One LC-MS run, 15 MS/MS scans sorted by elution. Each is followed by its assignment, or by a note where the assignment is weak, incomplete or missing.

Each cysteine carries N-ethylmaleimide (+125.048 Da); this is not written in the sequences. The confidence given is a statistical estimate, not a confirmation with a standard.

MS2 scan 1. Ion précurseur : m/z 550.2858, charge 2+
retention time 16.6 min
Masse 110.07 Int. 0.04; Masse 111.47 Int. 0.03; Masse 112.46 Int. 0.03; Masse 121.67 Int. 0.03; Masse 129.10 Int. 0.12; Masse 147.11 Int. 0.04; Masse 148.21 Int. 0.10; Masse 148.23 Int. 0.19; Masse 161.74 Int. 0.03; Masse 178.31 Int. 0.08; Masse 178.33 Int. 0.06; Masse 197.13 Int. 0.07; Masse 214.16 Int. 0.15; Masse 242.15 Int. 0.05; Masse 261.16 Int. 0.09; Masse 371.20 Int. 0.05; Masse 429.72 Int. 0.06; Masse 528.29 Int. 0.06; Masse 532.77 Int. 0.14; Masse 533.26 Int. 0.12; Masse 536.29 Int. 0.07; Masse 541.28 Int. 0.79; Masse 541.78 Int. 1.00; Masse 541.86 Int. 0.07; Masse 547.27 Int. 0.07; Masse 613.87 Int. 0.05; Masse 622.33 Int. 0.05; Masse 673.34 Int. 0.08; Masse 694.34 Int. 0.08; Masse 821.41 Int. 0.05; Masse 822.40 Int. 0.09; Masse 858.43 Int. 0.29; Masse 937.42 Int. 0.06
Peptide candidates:
#1 QLGQHFQNK (99%)
Peak annotations: immonium H = 110.07, y(1)-H2O+ = 129.10, y(1)+ = 147.11, a(2)+ = 214.16, b(2)+ = 242.15, y(2)+ = 261.16, y(7)++ = 429.72, y(4)+ = 536.29, precursor-H2O++ = 541.28, precursor-NH3++ = 541.78, b(5)-NH3+ = 547.27, y(5)+ = 673.34, b(6)-NH3+ = 694.34, b(7)-H2O+ = 821.41, b(7)-NH3+ = 822.40, y(7)+ = 858.43

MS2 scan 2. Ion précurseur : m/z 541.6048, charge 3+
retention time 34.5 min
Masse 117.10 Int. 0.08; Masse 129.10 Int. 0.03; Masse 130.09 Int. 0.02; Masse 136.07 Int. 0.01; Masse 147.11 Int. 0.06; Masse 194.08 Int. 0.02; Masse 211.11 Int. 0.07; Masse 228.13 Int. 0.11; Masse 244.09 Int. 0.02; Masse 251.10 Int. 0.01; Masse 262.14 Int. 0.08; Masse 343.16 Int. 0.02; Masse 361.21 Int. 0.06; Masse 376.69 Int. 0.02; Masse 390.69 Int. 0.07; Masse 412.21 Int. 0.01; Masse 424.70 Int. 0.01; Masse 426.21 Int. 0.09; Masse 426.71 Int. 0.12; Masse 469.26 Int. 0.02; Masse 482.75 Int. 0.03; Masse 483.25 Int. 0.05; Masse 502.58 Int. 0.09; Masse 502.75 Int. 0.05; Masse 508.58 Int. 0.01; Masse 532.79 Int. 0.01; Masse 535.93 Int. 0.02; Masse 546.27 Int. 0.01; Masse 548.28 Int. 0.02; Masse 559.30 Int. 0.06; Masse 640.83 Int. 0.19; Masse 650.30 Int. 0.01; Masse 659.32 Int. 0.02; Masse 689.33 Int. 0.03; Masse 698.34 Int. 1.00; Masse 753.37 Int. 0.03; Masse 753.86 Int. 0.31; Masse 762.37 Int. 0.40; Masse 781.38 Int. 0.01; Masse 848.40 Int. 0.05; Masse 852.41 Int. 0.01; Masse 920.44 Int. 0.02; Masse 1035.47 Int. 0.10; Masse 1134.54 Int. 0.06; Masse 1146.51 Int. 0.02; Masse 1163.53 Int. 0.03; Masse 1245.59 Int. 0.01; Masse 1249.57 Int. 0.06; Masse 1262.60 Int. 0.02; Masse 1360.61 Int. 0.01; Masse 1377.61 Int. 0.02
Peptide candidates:
#1 VQDYLRPTSSDVDK (99%)
Peak annotations: y(1)-H2O+ = 129.10, y(1)-NH3+ = 130.09, immonium Y = 136.07, y(1)+ = 147.11, b(2)-NH3+ = 211.11, b(2)+ = 228.13, QD internal = 244.09, y(2)+ = 262.14, b(3)+ = 343.16, y(3)+ = 361.21, y(8)++ = 424.70, y(9)++ = 502.75, y(13)+++ = 508.58, precursor-NH3+++ = 535.93, DYLR internal = 548.28, y(10)++ = 559.30, y(11)++ = 640.83, y(6)+ = 650.30, y(12)-H2O++ = 689.33, y(12)++ = 698.34, y(13)-H2O++ = 753.37, y(13)-NH3++ = 753.86, y(13)++ = 762.37, y(8)+ = 848.40, b(11)+ = 1262.60

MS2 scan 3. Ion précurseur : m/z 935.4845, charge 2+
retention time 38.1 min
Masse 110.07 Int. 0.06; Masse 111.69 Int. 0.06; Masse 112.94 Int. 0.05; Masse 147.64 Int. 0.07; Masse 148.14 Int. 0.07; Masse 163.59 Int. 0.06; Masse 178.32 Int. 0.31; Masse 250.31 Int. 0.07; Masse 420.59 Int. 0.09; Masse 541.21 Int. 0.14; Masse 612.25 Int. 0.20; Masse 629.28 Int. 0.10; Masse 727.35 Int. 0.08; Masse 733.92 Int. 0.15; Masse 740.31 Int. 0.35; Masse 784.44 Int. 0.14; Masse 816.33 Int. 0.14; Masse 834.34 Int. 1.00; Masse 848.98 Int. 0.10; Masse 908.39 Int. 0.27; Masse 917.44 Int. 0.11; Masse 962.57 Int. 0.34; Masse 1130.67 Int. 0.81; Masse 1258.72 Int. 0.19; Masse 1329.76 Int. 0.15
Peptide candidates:
#1 [Acetyl]-METHAQPAPPPRGPTIK (90%)
Peak annotations: immonium H = 110.07, b(4)+ = 541.21, b(5)+ = 612.25, y(14)++ = 733.92, b(6)+ = 740.31, y(15)++ = 784.44, b(8)+ = 908.39, y(9)+ = 962.57, y(11)+ = 1130.67, y(12)+ = 1258.72, y(13)+ = 1329.76

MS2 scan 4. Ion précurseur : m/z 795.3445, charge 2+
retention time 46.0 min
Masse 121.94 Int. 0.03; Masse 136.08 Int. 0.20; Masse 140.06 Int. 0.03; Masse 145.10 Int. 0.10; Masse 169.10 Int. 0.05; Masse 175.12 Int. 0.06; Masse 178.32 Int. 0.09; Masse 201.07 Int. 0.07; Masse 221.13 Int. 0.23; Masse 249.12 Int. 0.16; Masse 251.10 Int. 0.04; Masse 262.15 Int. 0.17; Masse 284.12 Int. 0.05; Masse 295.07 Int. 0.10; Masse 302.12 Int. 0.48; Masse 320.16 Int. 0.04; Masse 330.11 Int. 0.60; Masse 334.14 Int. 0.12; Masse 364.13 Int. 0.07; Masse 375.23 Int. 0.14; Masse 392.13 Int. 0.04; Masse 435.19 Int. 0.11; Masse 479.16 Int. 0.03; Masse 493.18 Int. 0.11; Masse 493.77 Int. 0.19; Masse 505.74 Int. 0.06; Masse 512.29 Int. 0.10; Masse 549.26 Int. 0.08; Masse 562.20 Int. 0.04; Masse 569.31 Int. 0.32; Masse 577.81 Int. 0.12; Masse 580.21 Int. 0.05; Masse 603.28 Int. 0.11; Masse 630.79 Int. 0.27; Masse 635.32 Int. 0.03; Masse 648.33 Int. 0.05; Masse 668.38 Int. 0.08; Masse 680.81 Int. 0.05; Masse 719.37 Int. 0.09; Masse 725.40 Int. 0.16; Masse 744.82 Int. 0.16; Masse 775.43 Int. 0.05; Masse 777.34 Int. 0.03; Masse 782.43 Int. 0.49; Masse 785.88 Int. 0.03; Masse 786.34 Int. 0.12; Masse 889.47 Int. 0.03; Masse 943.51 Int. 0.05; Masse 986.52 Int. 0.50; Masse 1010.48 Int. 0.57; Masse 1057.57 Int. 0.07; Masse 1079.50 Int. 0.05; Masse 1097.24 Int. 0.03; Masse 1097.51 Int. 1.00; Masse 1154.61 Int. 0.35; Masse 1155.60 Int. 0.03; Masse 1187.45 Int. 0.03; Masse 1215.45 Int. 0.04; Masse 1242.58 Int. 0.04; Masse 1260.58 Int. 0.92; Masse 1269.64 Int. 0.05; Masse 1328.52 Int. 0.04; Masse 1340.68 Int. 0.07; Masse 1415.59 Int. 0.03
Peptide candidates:
#1 TCYSCGGVGHLSR (99%)
Peak annotations: immonium Y = 136.08, y(1)+ = 175.12, YS internal = 251.10, y(2)+ = 262.15, a(2)+ = 302.12, b(2)+ = 330.11, CY-CO internal = 364.13, y(3)+ = 375.23, CY internal = 392.13, CYS internal = 479.16, b(3)+ = 493.18, y(9)++ = 505.74, y(4)+ = 512.29, y(10)++ = 549.26, b(4)-H2O+ = 562.20, y(5)+ = 569.31, b(4)+ = 580.21, y(11)++ = 630.79, y(6)+ = 668.38, y(7)+ = 725.40, y(12)++ = 744.82, y(8)+ = 782.43, precursor-H2O++ = 786.34, y(9)+ = 1010.48, y(10)-H2O+ = 1079.50, y(10)+ = 1097.51, b(10)+ = 1215.45, y(11)+ = 1260.58

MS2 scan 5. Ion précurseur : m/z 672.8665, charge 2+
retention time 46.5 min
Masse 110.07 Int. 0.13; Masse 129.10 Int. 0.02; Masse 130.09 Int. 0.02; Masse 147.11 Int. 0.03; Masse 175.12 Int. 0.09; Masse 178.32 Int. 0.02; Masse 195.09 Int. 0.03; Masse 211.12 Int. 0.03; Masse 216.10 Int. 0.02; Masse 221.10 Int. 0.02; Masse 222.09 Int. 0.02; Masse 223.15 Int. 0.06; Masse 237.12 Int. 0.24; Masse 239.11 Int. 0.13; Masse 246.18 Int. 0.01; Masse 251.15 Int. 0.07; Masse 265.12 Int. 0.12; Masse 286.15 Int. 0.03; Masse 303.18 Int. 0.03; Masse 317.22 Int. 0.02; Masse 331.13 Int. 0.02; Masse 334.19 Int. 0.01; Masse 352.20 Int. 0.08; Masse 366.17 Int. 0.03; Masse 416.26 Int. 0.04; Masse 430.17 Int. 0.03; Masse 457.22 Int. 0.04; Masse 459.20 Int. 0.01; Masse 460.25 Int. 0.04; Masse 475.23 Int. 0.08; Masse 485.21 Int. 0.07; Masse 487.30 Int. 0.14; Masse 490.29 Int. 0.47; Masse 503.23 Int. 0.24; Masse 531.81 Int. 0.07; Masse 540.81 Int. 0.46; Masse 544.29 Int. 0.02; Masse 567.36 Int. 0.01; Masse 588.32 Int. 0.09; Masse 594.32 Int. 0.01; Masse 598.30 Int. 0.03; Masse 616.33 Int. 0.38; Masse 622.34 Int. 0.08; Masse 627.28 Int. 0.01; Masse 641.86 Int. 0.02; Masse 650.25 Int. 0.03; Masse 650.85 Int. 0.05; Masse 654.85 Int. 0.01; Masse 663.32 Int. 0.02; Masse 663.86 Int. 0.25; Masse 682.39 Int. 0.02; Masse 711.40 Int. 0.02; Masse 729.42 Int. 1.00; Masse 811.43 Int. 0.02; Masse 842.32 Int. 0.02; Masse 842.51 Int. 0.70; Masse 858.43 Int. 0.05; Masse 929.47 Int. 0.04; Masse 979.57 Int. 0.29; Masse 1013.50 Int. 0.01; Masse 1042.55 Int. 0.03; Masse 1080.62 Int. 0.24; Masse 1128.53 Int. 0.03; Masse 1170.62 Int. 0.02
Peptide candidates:
#1 TYTHIIEAIQR (99%)
Peak annotations: immonium H = 110.07, y(1)+ = 175.12, TH-CO internal = 211.12, TH-H2O internal = 221.10, HI-CO internal = 223.15, a(2)+ = 237.12, TH internal = 239.11, HI internal = 251.15, b(2)+ = 265.12, y(2)-NH3+ = 286.15, y(2)+ = 303.18, THI-H2O internal = 334.19, THI internal = 352.20, b(3)+ = 366.17, y(3)+ = 416.26, a(4)+ = 475.23, b(4)-H2O+ = 485.21, y(4)+ = 487.30, y(8)++ = 490.29, b(4)+ = 503.23, y(9)-H2O++ = 531.81, y(9)++ = 540.81, b(5)-H2O+ = 598.30, y(10)++ = 622.34, precursor-H2O++ = 663.86, y(6)+ = 729.42, y(7)+ = 842.51, b(7)+ = 858.43, b(8)+ = 929.47, y(8)+ = 979.57, b(9)+ = 1042.55, y(9)+ = 1080.62, b(10)+ = 1170.62

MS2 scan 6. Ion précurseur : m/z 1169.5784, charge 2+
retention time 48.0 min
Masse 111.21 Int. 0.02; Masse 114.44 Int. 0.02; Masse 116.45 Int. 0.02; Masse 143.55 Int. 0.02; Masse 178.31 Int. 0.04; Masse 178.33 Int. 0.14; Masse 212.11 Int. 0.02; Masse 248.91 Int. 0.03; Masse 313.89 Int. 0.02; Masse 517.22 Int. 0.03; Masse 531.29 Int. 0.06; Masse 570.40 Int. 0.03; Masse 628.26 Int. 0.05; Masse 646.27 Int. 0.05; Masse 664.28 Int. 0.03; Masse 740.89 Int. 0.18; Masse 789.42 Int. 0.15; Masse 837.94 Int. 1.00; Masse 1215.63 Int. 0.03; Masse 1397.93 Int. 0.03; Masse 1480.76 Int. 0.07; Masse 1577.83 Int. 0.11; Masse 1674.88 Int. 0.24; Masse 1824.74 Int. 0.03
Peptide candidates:
#1 SSSAETTPPPPAPSSSLNVPSTAR (60%)
Peak annotations: y(5)+ = 531.29, b(7)-H2O+ = 646.27, b(7)+ = 664.28, y(15)++ = 740.89, y(16)++ = 789.42, y(17)++ = 837.94, y(12)+ = 1215.63, y(15)+ = 1480.76, y(16)+ = 1577.83, y(17)+ = 1674.88

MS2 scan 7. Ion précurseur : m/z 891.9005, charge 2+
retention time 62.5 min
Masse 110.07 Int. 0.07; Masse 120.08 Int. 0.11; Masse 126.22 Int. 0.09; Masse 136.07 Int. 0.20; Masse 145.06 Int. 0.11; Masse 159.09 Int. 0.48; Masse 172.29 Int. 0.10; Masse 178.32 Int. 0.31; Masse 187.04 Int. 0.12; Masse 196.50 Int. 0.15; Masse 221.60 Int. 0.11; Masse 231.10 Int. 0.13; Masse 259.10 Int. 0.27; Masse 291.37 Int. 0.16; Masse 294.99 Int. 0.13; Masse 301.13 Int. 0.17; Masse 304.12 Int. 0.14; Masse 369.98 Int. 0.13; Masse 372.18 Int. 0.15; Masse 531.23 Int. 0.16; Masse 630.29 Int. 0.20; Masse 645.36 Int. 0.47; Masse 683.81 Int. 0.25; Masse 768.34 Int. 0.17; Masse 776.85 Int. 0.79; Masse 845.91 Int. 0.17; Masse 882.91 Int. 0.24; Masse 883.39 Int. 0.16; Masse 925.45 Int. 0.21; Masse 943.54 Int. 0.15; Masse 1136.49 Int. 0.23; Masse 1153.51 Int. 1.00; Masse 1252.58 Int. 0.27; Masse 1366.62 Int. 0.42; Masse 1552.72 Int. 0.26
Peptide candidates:
#1 TEWNVCTMNEFRK (90%)
Peak annotations: immonium F = 120.08, immonium W = 159.09, b(2)+ = 231.10, WN internal = 301.13, b(4)+ = 531.23, b(5)+ = 630.29, y(10)++ = 683.81, y(11)-NH3++ = 768.34, y(11)++ = 776.85, precursor-H2O++ = 882.91, precursor-NH3++ = 883.39, y(7)+ = 925.45, y(8)-NH3+ = 1136.49, y(8)+ = 1153.51, y(9)+ = 1252.58, y(10)+ = 1366.62, y(11)+ = 1552.72

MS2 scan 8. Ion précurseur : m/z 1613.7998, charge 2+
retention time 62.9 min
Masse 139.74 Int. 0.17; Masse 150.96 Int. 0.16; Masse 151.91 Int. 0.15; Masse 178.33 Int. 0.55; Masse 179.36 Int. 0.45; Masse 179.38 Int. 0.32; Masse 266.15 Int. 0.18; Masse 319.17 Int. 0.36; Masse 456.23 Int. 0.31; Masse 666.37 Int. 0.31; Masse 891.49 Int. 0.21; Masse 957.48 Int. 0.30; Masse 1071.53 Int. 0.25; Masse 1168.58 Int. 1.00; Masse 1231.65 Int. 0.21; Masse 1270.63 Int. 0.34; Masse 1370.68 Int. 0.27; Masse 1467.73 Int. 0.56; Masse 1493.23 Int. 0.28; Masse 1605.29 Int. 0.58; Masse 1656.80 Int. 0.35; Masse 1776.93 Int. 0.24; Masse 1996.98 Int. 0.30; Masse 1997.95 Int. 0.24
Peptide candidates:
#1 IESSASLSSLGAQPSGVSTPTTPGFNSPIHGSR (60%)
Peak annotations: y(3)+ = 319.17, y(4)+ = 456.23, y(6)+ = 666.37, b(10)-H2O+ = 957.48, y(10)+ = 1071.53, y(11)+ = 1168.58, y(13)+ = 1370.68, y(14)+ = 1467.73, precursor-NH3++ = 1605.29

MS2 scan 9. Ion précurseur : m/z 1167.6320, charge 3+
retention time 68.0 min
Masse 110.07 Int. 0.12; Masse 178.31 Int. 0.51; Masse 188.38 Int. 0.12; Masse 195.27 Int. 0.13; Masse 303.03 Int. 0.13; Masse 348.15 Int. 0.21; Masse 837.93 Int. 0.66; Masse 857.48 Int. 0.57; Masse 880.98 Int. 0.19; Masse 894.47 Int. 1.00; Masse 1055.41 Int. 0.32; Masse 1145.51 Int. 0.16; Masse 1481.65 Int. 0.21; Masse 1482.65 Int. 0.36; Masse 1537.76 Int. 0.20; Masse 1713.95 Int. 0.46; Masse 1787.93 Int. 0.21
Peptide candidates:
#1 RAPTPTSAAASPALSSAHIPPPITVPAGNDVVVPNK (60%)
Peak annotations: immonium H = 110.07, b(18)++ = 837.93, y(17)++ = 857.48, b(19)++ = 894.47, y(17)+ = 1713.95, b(19)+ = 1787.93

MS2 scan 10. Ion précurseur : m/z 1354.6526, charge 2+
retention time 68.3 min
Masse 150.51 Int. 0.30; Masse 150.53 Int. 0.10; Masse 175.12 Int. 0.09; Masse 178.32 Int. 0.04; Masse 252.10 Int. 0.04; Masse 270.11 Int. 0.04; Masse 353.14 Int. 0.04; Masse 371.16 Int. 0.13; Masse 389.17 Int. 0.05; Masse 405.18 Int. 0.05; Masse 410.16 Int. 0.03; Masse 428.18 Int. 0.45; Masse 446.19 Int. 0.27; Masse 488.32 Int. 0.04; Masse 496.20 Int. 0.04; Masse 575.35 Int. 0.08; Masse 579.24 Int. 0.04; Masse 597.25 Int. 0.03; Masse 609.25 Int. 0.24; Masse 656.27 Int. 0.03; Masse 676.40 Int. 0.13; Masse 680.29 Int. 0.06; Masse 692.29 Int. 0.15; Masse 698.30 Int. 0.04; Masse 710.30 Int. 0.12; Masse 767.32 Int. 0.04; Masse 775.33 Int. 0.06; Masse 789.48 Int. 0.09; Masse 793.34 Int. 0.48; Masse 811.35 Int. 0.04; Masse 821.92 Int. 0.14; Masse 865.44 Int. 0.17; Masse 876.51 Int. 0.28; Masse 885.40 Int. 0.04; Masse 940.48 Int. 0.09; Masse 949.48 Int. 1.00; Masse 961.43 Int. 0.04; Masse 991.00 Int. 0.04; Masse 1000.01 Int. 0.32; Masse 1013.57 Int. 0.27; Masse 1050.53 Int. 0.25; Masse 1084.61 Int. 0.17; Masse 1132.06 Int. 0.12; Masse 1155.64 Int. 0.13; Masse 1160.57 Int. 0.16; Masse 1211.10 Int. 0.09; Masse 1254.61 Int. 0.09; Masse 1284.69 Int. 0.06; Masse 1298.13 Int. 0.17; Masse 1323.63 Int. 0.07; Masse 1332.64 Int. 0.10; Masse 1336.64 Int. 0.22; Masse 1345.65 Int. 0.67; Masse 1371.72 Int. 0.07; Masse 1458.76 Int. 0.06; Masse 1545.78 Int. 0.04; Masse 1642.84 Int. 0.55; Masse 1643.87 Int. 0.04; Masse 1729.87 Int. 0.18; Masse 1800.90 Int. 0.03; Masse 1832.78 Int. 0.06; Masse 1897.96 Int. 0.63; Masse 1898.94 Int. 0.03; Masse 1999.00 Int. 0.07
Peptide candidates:
#1 [Acetyl]-ASSTGYTTPASPSSSEAAHSLTSSLLR (99%)
Peak annotations: y(1)+ = 175.12, b(3)-H2O+ = 270.11, b(4)-H2O+ = 371.16, b(4)+ = 389.17, b(5)-H2O+ = 428.18, b(5)+ = 446.19, y(4)+ = 488.32, y(5)+ = 575.35, b(6)+ = 609.25, y(6)+ = 676.40, b(7)-H2O+ = 692.29, b(7)+ = 710.30, y(7)+ = 789.48, b(8)-H2O+ = 793.34, b(8)+ = 811.35, y(16)++ = 821.92, y(17)++ = 865.44, y(8)+ = 876.51, y(19)-H2O++ = 940.48, y(19)++ = 949.48, b(10)-H2O+ = 961.43, y(20)-H2O++ = 991.00, y(20)++ = 1000.01, y(9)+ = 1013.57, y(21)++ = 1050.53, y(10)+ = 1084.61, y(22)++ = 1132.06, y(11)+ = 1155.64, y(23)++ = 1160.57, y(24)++ = 1211.10, y(25)++ = 1254.61, y(12)+ = 1284.69, y(26)++ = 1298.13, precursor-H2O++ = 1345.65, y(13)+ = 1371.72, y(14)+ = 1458.76, y(15)+ = 1545.78, y(16)+ = 1642.84, y(17)+ = 1729.87, y(18)+ = 1800.90, b(19)+ = 1832.78, y(19)+ = 1897.96, y(20)+ = 1999.00

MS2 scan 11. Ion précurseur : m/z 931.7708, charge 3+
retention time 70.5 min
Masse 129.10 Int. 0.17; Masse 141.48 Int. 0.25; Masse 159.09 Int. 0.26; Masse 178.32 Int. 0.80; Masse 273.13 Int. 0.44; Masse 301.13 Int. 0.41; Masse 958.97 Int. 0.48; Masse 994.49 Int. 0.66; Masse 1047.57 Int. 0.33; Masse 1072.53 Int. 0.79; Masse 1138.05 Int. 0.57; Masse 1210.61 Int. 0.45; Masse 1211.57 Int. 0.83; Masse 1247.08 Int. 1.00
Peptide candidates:
#1 NWAM[Oxidation]MGVANGQNGHVYITDLDTIEK (80%)
#2 NWAMM[Oxidation]GVANGQNGHVYITDLDTIEK (5%)
Too few site-determining ions to place the modification firmly.
Peak annotations (best match): y(1)-H2O+ = 129.10, immonium W = 159.09, a(2)+ = 273.13, b(2)+ = 301.13, y(17)++ = 958.97, y(18)++ = 994.49, y(20)++ = 1072.53, y(21)++ = 1138.05, y(10)+ = 1210.61, y(22)++ = 1211.57, y(23)++ = 1247.08

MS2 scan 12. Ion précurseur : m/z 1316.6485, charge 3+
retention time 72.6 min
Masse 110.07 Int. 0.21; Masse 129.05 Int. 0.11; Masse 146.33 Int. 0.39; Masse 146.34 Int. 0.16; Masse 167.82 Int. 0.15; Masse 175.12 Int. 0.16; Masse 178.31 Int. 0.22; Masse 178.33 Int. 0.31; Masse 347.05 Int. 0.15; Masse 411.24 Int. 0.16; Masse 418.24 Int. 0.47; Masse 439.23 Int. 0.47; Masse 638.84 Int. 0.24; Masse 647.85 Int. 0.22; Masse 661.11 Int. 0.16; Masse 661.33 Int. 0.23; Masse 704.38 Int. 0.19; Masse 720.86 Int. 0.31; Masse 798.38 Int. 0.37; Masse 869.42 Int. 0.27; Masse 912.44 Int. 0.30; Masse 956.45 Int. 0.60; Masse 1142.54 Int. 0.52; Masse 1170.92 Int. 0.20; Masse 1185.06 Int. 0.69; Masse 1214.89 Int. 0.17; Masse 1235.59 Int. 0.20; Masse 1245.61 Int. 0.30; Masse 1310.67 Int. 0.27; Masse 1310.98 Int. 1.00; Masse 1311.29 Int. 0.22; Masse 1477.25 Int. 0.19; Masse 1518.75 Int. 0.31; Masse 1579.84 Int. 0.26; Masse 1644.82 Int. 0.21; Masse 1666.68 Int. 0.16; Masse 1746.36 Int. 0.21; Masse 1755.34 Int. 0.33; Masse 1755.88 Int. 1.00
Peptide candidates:
#1 TLSHPTSTSPITALATPVSSSVQEDGQIWSAHQDGSVR (90%)
Peak annotations: immonium H = 110.07, y(1)+ = 175.12, a(4)+ = 411.24, y(4)+ = 418.24, b(4)+ = 439.23, b(13)++ = 647.85, y(6)+ = 661.33, b(14)++ = 704.38, y(13)++ = 720.86, y(7)+ = 798.38, y(8)+ = 869.42, b(9)+ = 912.44, y(9)+ = 956.45, y(10)+ = 1142.54, y(22)++ = 1185.06, y(23)++ = 1235.59, b(25)-H2O++ = 1245.61, precursor-H2O+++ = 1310.67, precursor-NH3+++ = 1310.98, y(29)++ = 1518.75, b(16)+ = 1579.84, y(34)-H2O++ = 1746.36, y(34)++ = 1755.34

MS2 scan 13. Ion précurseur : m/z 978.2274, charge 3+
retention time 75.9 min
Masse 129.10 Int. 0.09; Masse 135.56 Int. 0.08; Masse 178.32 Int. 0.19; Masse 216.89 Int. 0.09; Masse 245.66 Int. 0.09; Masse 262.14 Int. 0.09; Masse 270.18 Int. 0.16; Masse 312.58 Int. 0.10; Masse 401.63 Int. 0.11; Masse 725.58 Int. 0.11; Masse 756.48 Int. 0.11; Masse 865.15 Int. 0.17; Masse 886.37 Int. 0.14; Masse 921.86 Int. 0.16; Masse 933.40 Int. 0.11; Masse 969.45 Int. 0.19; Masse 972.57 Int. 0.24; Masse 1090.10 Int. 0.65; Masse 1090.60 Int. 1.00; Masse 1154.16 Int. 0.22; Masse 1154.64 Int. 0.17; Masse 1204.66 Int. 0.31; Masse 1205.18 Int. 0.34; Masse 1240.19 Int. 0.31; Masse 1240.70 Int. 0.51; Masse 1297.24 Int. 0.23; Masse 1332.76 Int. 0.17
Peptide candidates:
#1 GLVALATKPDSTLLAFPGRQPGQIQVVR (60%)
Peak annotations: b(3)+ = 270.18, precursor-NH3+++ = 972.57, y(20)++ = 1090.10, y(20)++ iso1 = 1090.60, y(21)++ = 1154.16, b(12)+ = 1154.64, y(22)++ = 1204.66, y(23)++ = 1240.19, y(23)++ iso1 = 1240.70

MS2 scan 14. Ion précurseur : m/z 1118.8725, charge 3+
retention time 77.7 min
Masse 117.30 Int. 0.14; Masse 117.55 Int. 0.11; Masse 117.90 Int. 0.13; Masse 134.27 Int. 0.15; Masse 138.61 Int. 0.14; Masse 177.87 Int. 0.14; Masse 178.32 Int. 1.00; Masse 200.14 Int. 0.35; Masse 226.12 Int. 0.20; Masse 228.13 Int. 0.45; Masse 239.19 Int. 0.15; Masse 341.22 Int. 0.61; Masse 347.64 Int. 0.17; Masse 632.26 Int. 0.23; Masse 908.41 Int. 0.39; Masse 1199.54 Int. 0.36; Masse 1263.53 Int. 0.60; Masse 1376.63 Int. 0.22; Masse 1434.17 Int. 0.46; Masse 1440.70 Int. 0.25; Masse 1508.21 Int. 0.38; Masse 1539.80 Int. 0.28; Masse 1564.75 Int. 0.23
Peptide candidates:
#1 NLLFGESGVLAHSDVPQVDLPSYQDHVM[Oxidation]DR (60%)
Peak annotations: a(2)+ = 200.14, PQ internal = 226.12, b(2)+ = 228.13, b(3)+ = 341.22, y(10)++ = 632.26, y(15)++ = 908.41, y(10)+ = 1263.53, y(11)+ = 1376.63, y(26)++ = 1434.17, b(14)+ = 1440.70, b(15)+ = 1539.80

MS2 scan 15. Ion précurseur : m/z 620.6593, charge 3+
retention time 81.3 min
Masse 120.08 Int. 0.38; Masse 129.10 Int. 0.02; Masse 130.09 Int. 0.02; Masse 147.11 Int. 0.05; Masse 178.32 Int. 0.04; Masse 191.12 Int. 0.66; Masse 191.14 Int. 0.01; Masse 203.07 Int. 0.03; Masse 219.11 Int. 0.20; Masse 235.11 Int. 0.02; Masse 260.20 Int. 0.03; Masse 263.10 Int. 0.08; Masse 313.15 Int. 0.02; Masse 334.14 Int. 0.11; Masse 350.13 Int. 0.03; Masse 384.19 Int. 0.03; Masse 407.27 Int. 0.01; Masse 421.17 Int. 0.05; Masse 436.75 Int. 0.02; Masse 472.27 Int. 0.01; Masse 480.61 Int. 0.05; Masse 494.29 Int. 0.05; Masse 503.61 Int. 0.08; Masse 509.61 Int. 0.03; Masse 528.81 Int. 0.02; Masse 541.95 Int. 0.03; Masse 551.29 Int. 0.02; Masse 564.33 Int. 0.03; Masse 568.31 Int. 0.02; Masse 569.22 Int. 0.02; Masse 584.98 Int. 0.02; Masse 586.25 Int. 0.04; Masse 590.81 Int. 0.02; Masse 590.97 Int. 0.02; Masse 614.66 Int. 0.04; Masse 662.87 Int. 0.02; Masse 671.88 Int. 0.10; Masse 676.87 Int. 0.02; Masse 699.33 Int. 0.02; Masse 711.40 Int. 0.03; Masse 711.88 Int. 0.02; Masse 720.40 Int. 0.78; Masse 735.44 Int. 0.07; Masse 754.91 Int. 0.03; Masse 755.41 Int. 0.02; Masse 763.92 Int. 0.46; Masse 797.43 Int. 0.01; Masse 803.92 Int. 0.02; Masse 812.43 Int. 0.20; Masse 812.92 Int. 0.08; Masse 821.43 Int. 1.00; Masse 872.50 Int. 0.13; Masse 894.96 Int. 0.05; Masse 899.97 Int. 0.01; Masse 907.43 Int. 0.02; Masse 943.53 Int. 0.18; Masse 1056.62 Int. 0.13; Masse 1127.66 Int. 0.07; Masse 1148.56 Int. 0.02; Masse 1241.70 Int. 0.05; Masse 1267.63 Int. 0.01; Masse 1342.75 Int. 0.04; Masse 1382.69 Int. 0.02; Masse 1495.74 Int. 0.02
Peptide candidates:
#1 AFDSPTNALAHIQSFIK (99%)
Peak annotations: immonium F = 120.08, y(1)-H2O+ = 129.10, y(1)-NH3+ = 130.09, y(1)+ = 147.11, a(2)+ = 191.12, DS internal = 203.07, b(2)+ = 219.11, SF internal = 235.11, y(2)+ = 260.20, FD internal = 263.10, b(3)+ = 334.14, FDS internal = 350.13, PTNA internal = 384.19, y(3)+ = 407.27, b(4)+ = 421.17, y(7)++ = 436.75, y(8)++ = 472.27, y(4)+ = 494.29, y(14)+++ = 509.61, y(9)++ = 528.81, y(10)++ = 564.33, PTNALA internal = 568.31, precursor-H2O+++ = 614.66, y(12)-H2O++ = 662.87, y(12)++ = 671.88, y(13)-H2O++ = 711.40, y(13)-NH3++ = 711.88, y(13)++ = 720.40, y(6)+ = 735.44, y(14)-H2O++ = 754.91, y(14)-NH3++ = 755.41, y(14)++ = 763.92, y(15)-H2O++ = 812.43, y(15)-NH3++ = 812.92, y(15)++ = 821.43, y(7)+ = 872.50, y(16)++ = 894.96, y(8)+ = 943.53, y(9)+ = 1056.62, y(10)+ = 1127.66, y(11)+ = 1241.70, y(12)+ = 1342.75

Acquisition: Species listed for the study: Yarrowia lipolytica and Rhodotorula toruloides. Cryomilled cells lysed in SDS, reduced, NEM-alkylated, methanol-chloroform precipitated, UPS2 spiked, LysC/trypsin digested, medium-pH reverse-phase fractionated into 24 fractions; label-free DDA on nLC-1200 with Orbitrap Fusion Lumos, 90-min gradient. Experimental condition: strain: IFO0880; material: cells; method: label-free data-dependent acquisition, Orbitrap Fusion Lumos. The digestion used trypsin. Peptide fragmentation: HCD.